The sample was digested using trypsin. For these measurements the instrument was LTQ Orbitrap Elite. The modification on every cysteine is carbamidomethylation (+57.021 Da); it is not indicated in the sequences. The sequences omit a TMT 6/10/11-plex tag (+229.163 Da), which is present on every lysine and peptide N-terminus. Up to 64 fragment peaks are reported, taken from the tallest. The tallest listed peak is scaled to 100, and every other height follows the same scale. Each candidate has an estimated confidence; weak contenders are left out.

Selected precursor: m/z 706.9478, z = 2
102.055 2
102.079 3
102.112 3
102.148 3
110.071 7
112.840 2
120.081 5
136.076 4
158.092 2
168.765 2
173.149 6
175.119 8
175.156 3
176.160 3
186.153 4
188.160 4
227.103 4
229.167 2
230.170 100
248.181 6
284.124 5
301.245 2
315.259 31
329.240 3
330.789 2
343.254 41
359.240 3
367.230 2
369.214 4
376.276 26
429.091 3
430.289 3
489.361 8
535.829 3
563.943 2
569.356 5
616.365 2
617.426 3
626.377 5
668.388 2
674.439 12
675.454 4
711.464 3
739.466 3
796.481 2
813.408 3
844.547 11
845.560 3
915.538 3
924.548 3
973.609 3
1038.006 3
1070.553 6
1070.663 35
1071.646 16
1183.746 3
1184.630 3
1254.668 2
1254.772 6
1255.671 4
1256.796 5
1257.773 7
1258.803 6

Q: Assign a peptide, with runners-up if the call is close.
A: LPEGIGQLK, probability 0.99

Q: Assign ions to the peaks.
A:
230.170 → tag ion
343.254 → b1
1070.663 → y8
315.259 → a1
376.276 → y1
674.439 → y4
844.547 → y6
489.361 → y2
284.124 → internal PEG
626.377 → b4
569.356 → b3
617.426 → y3
924.548 → b7
535.829 → y8++
973.609 → y7
711.464 → a5
739.466 → b5
796.481 → b6
102.055 → immonium E

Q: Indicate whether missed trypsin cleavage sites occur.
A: No missed sites.

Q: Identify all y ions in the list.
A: y1, y2, y3, y4, y6, y7 and y8.

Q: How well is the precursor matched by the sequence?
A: Calc. m/z 706.9475, error +0.4 ppm.